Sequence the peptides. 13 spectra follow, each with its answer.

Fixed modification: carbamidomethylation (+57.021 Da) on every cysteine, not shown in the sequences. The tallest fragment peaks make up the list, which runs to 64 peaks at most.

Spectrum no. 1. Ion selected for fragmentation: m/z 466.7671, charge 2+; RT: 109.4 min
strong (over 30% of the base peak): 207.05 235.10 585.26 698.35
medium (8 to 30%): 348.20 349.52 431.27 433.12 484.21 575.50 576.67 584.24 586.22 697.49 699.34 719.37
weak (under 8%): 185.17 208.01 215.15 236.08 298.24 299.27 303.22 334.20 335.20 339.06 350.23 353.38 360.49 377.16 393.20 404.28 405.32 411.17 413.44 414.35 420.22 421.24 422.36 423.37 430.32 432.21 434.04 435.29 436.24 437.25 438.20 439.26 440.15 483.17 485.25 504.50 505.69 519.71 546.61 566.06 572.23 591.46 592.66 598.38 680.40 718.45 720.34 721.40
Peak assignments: 185.17 -> y1; 298.24 -> y2; 484.21 -> y3; 585.26 -> y4; 698.35 -> y5; 235.10 -> b2; 348.20 -> b3; 680.40 -> y5-H2O; 431.27 -> b4-H2O; 207.05 -> a2; 485.25 -> y3 iso1; 586.22 -> y4 iso1; 699.34 -> y5 iso1
Matches: {"SFITWLR[Label:13C(6)15N(4)]": "confident"}
Calculated monoisotopic mass: 931.5155 Da
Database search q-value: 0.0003
Taxon: Homo sapiens
Order not fixed by the main ion series: S1-F2

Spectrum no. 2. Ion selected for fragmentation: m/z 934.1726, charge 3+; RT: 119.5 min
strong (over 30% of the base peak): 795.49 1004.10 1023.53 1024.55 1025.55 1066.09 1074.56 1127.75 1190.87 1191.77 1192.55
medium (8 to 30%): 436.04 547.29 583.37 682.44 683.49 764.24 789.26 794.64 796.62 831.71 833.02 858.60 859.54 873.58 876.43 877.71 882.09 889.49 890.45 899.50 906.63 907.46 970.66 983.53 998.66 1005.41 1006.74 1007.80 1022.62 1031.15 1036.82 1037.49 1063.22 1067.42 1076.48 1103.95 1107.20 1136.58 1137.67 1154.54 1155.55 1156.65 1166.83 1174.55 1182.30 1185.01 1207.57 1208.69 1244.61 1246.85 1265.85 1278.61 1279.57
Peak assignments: 583.37 -> y5; 682.44 -> y6; 795.49 -> y7; 1023.53 -> y9; 1136.58 -> y10; 1207.57 -> y11; 1006.74 -> y18 2+; 1063.22 -> y19 2+; 1190.87 -> y22 2+; 789.26 -> b8; 1278.61 -> b12; 833.02 -> b16 2+; 889.49 -> b17 2+; 796.62 -> y7 iso1; 1024.55 -> y9 iso1; 1137.67 -> y10 iso1; 1208.69 -> y11 iso1
Matches: {"SGFEPASLK[Label:2H(4)]EEVGEEAIVELVENGK[Label:2H(4)]K[Label:2H(4)]": "probable"}
Calculated monoisotopic mass: 2799.4931 Da
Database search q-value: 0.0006
Taxon: Homo sapiens
Order not fixed by the main ion series: S1-E4, P5-S7, K9-V12, G13-E15, V18-E19, E22-K26

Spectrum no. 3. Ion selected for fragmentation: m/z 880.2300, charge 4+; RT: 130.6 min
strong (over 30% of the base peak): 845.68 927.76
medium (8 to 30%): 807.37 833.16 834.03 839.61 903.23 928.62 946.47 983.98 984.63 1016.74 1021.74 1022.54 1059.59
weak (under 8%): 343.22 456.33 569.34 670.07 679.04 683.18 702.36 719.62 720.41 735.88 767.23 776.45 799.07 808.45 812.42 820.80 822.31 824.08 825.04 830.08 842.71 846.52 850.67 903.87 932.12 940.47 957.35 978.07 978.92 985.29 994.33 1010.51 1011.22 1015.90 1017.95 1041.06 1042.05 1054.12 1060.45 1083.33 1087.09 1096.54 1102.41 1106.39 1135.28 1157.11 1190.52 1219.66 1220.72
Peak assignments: 1219.66 -> y11; 842.71 -> y15 2+; 927.76 -> y17 2+; 903.23 -> y24 3+; 946.47 -> y25 3+; 1021.74 -> y27 3+; 1059.59 -> y28 3+; 343.22 -> b3; 456.33 -> b4; 569.34 -> b5; 833.16 -> b14 2+; 983.98 -> y18 2+ or y26 3+; 1220.72 -> y11 iso1
Matches: {"DVQIILESCHNQNILGTILHPNGNITELLLK[Label:13C(6)15N(2)]": "confident"}
Calculated monoisotopic mass: 3516.8854 Da
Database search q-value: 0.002
Taxon: Homo sapiens
Order not fixed by the main ion series: D1-Q3, S8-I14, L15-G16, T17-H20, P21-K31

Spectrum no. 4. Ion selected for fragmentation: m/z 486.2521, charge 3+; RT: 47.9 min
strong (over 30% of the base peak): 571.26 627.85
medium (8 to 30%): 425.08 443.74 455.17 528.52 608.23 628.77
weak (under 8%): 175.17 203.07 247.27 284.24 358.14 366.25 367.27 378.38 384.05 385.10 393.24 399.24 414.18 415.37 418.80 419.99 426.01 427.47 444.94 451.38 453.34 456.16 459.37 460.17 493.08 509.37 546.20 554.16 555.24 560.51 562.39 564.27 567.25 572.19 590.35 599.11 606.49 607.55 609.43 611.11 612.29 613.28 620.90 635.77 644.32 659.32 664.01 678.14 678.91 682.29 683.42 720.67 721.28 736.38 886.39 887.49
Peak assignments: 736.38 -> y6; 571.26 -> y9 2+; 627.85 -> y10 2+; 203.07 -> b2; 721.28 -> b6; 425.08 -> y7 2+ or b7 2+; 608.23 -> y5 or b5
Matches: {"TTIYEIQDDR[Label:13C(6)15N(4)]GK[Label:13C(6)15N(2)]": "confident"}
Calculated monoisotopic mass: 1455.7324 Da
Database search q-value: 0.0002
Taxon: Homo sapiens
Order not fixed by the main ion series: Y4-I6, Q7-K12

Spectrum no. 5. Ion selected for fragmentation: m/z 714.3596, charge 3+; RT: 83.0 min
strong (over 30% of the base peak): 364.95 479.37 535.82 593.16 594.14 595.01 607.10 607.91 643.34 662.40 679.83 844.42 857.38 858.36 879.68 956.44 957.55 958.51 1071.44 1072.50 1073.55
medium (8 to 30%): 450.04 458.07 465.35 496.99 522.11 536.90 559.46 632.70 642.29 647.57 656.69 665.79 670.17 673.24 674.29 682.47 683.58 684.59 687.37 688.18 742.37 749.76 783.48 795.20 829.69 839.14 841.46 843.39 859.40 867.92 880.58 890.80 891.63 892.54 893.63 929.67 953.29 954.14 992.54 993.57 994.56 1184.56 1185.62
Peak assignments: 742.37 -> y6; 857.38 -> y7; 956.44 -> y8; 1071.44 -> y9; 1184.56 -> y10; 844.42 -> b8; 957.55 -> b9; 479.37 -> b9 2+; 535.82 -> b10 2+; 1185.62 -> b11; 643.34 -> b12 2+; 929.67 -> b17 2+; 593.16 -> y10 2+ or b11 2+; 858.36 -> y7 iso1; 958.51 -> b9 iso1; 1072.50 -> y9 iso1
Matches: {"VK[Label:13C(6)15N(2)]LDHDGAILDVDEDDVEK[Label:13C(6)15N(2)]": "confident"}
Calculated monoisotopic mass: 2140.0507 Da
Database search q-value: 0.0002
Taxon: Homo sapiens
Order not fixed by the main ion series: V1-A8, E14-V17, E18-K19

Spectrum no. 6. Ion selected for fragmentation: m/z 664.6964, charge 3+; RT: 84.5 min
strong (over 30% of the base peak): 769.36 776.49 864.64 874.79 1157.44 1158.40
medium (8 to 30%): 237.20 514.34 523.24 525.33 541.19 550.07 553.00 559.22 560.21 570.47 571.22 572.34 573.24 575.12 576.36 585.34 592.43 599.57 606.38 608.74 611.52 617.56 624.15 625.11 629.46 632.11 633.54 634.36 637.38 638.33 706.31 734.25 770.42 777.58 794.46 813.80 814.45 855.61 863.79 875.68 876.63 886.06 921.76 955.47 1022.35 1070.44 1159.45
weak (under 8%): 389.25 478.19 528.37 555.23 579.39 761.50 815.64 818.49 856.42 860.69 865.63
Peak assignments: 592.43 -> y5; 776.49 -> y7; 606.38 -> y11 2+; 706.31 -> y13 2+; 814.45 -> y15 2+; 864.64 -> y16 2+; 559.22 -> b10 2+; 608.74 -> b11 2+; 886.06 -> b16 2+; 921.76 -> b17 2+; 761.50 -> y14-H2O 2+; 237.20 -> a2; 777.58 -> y7 iso1
Matches: {"TYTSQSIHQAVIAEQLAK[Label:2H(4)]": "confident"}
Calculated monoisotopic mass: 1991.0626 Da
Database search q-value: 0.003
Taxon: Homo sapiens
Order not fixed by the main ion series: T1-Y2, S4-Q5, S6-I7, H8-A10, I12-A13, E14-L16

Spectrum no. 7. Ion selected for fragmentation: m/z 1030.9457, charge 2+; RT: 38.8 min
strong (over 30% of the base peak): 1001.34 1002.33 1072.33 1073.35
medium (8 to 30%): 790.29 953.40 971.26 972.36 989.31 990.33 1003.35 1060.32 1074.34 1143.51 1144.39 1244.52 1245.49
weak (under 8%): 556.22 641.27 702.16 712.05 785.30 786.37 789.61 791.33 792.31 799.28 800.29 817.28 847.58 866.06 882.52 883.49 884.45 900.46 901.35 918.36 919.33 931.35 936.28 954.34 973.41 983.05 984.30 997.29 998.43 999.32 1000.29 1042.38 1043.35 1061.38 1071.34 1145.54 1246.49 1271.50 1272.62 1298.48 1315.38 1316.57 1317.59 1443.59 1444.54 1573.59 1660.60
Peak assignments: 790.29 -> y7; 1001.34 -> y9; 1072.33 -> y10; 1143.51 -> y11; 1244.52 -> y12; 1443.59 -> y14; 817.28 -> b9; 918.36 -> b10; 989.31 -> b11; 1060.32 -> b12; 1271.50 -> b14; 1298.48 -> y13-NH3; 799.28 -> b9-H2O; 971.26 -> b11-H2O; 1042.38 -> b12-H2O; 791.33 -> y7 iso1; 919.33 -> b10 iso1; 1002.33 -> y9 iso1; 1061.38 -> b12 iso1; 1073.35 -> y10 iso1; 1144.39 -> y11 iso1; 1245.49 -> y12 iso1; 1444.54 -> y14 iso1
Matches: {"DSGAASEQATAAPNPCSSSSR[Label:13C(6)15N(4)]": "confident"}
Calculated monoisotopic mass: 2059.8740 Da
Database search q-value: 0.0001
Taxon: Homo sapiens
Order not fixed by the main ion series: D1-E7, Q8-A9, P13-N14, P15-R21

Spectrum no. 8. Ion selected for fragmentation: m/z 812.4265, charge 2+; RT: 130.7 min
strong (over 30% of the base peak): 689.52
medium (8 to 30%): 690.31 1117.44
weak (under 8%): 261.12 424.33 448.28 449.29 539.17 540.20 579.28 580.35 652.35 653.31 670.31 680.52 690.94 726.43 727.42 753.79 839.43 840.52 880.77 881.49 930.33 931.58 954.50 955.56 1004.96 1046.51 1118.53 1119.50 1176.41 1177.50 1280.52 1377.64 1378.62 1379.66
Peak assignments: 448.28 -> y4; 579.28 -> y5; 726.43 -> y6; 839.43 -> y7; 954.50 -> y8; 1117.44 -> y9; 1377.64 -> y11; 689.52 -> y11 2+; 1176.41 -> b9; 652.35 -> b5-H2O; 580.35 -> y5 iso1; 653.31 -> b5-H2O iso1; 727.42 -> y6 iso1; 840.52 -> y7 iso1; 1118.53 -> y9 iso1; 1177.50 -> b9 iso1
Matches: {"FVPYYDLFMPSLK[Label:2H(4)]": "probable", "FVPYYDIFMPSLK[Label:2H(4)]": "unlikely"}
These differ only by I and L, which have the same mass.
Calculated monoisotopic mass: 1622.8356 Da
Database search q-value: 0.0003
Order not fixed by the main ion series: F1-V2, P3-Y4, P10-K13

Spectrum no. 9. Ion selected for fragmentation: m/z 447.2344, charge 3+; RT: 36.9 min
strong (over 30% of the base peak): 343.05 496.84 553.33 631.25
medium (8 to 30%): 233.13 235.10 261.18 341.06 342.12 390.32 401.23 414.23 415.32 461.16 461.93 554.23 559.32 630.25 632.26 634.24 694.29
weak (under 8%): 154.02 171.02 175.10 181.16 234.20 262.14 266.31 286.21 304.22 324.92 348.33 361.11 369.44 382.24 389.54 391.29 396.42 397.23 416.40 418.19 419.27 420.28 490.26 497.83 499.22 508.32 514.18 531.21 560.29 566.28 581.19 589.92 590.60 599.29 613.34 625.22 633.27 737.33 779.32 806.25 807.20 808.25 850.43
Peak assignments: 181.16 -> y1; 559.32 -> y4; 779.32 -> y6; 390.32 -> y6 2+; 850.43 -> y7; 461.16 -> y8 2+; 496.84 -> y9 2+; 553.33 -> y10 2+; 235.10 -> b2; 419.27 -> b4; 490.26 -> b5; 414.23 -> y3-NH3; 401.23 -> b4-H2O; 560.29 -> y4 iso1
Matches: {"SM[Oxidation]IAAAGYQHIR[Label:13C(6)]": "confident"}
Calculated monoisotopic mass: 1338.6810 Da
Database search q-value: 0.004
Taxon: Homo sapiens
Order not fixed by the main ion series: S1-M2, G7-Y8, Q9-I11

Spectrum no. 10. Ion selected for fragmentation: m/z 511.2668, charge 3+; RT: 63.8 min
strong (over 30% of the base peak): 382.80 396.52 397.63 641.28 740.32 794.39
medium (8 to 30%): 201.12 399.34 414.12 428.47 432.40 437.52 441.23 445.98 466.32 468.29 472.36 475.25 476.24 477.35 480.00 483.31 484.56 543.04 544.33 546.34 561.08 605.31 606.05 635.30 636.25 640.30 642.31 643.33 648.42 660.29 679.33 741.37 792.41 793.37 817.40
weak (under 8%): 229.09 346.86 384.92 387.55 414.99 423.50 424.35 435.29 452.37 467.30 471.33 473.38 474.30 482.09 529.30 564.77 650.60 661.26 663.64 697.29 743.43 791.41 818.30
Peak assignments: 441.23 -> y3; 641.28 -> y5; 740.32 -> y6; 484.56 -> y8 2+; 679.33 -> b6; 792.41 -> b7; 396.52 -> b7 2+; 546.34 -> b10 2+; 642.31 -> y5 iso1; 741.37 -> y6 iso1
Matches: {"VK[Label:2H(4)]EGM[Oxidation]NIVEAMER[Label:13C(6)]": "probable"}
Calculated monoisotopic mass: 1530.7779 Da
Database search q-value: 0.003
Taxon: Homo sapiens
Order not fixed by the main ion series: V1-M5, E9-A10, M11-R13

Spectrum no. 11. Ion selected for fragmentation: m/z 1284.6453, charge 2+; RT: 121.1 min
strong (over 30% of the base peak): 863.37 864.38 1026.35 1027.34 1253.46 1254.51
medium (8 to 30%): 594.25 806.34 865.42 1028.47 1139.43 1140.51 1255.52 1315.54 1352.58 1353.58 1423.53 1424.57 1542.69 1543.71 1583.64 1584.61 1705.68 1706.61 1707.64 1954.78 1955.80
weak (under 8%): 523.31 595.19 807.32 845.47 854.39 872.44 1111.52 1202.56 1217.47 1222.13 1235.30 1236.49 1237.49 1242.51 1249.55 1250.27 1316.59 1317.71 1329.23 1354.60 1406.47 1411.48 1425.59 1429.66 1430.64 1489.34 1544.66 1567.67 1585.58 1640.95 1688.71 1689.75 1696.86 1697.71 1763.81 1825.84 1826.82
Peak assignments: 523.31 -> y4; 594.25 -> y5; 806.34 -> y7; 863.37 -> y8; 1026.35 -> y9; 1139.43 -> y10; 1253.46 -> y11; 1352.58 -> y12; 1423.53 -> y13; 1583.64 -> y14; 1696.86 -> y15; 1825.84 -> y16; 1954.78 -> y17; 872.44 -> b8; 1315.54 -> b12; 1429.66 -> b13; 1542.69 -> b14; 1705.68 -> b15; 1236.49 -> y11-NH3; 854.39 -> b8-H2O; 1411.48 -> b13-H2O; 1688.71 -> b15-NH3; 595.19 -> y5 iso1; 807.32 -> y7 iso1; 864.38 -> y8 iso1; 1027.34 -> y9 iso1; 1140.51 -> y10 iso1; 1237.49 -> y11-NH3 iso1; 1254.51 -> y11 iso1; 1316.59 -> b12 iso1; 1353.58 -> y12 iso1; 1424.57 -> y13 iso1; 1543.71 -> b14 iso1; 1584.61 -> y14 iso1; 1689.75 -> b15-NH3 iso1; 1697.71 -> y15 iso1; 1706.61 -> b15 iso1; 1826.82 -> y16 iso1; 1955.80 -> y17 iso1
Matches: {"ITAQSIEELCAVNLYGPDAQVDR[Label:13C(6)]": "confident"}
Calculated monoisotopic mass: 2567.2633 Da
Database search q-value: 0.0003
Taxon: Homo sapiens
Order not fixed by the main ion series: I1-I6, P17-D18, Q20-R23

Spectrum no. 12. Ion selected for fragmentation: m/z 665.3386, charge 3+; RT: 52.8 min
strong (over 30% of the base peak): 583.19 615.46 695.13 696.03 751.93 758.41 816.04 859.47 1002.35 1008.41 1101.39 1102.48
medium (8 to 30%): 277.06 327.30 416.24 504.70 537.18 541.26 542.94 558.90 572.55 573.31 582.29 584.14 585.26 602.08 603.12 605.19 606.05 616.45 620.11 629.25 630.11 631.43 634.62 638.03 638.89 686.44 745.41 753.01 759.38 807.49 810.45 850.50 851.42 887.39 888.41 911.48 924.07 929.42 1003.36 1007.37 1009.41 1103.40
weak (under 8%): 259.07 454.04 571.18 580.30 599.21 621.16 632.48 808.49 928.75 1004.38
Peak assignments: 583.19 -> y5; 911.48 -> y9; 1008.41 -> y10; 504.70 -> y10 2+; 695.13 -> y14 2+; 751.93 -> y15 2+; 816.04 -> y16 2+; 859.47 -> y17 2+; 924.07 -> y18 2+; 277.06 -> b2; 605.19 -> b5; 259.07 -> b2-H2O; 810.45 -> y8 or b16-H2O 2+; 850.50 -> y17-H2O 2+ or b8; 584.14 -> y5 iso1; 1009.41 -> y10 iso1
Matches: {"M[Oxidation]ESQLSASK[Label:13C(6)15N(2)]PTGGLPETAR[Label:13C(6)15N(4)]": "confident"}
Calculated monoisotopic mass: 1992.9905 Da
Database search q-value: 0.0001
Taxon: Homo sapiens
Order not fixed by the main ion series: S6-K9, T11-L14, P15-R19

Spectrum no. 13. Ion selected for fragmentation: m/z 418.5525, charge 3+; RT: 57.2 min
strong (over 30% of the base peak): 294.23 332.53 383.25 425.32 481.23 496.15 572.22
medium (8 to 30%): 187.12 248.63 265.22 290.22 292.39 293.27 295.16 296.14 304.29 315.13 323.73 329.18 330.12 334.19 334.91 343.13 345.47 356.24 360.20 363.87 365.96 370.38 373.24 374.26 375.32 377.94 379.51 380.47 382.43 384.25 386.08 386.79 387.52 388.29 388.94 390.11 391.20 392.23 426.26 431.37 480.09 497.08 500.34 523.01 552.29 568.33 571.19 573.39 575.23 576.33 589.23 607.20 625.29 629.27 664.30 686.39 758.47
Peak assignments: 294.23 -> y2; 496.15 -> y4; 625.29 -> y5; 296.14 -> b2; 425.32 -> b3; 572.22 -> b4; 629.27 -> b5; 315.13 -> b5 2+; 497.08 -> y4 iso1; 573.39 -> b4 iso1
Matches: {"K[Label:2H(4)]YEFGESDLR[Label:13C(6)]": "confident"}
Calculated monoisotopic mass: 1252.6333 Da
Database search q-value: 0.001
Taxon: Homo sapiens
Order not fixed by the main ion series: K1-Y2, S7-D8, L9-R10

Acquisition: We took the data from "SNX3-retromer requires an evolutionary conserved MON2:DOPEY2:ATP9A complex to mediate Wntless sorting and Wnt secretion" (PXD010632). Sample source (organism): Homo sapiens. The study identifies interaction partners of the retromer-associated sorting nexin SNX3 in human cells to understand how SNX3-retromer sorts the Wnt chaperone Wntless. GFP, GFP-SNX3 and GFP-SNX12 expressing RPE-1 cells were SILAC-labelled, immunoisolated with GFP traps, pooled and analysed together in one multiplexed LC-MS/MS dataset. SILAC-labelled (light/medium/heavy) RPE-1 cells lysed in NP40 buffer; GFP nanotrap immunoisolation; pooled beads eluted in LDS buffer; SDS-PAGE separation; LC-MS/MS on LTQ Orbitrap Velos. Sample conditions: strain: RPE-1; material: cell lysate; extract: GFP nanotrap immunoprecipitation; silac channels: GFP (light), GFP-SNX3 (medium), GFP-SNX12 (heavy). Proteolysis was carried out with trypsin. Which instrument and fragmentation? LTQ Orbitrap Velos and CID. Low-resolution MS/MS; allow 0.5 m/z on fragment masses.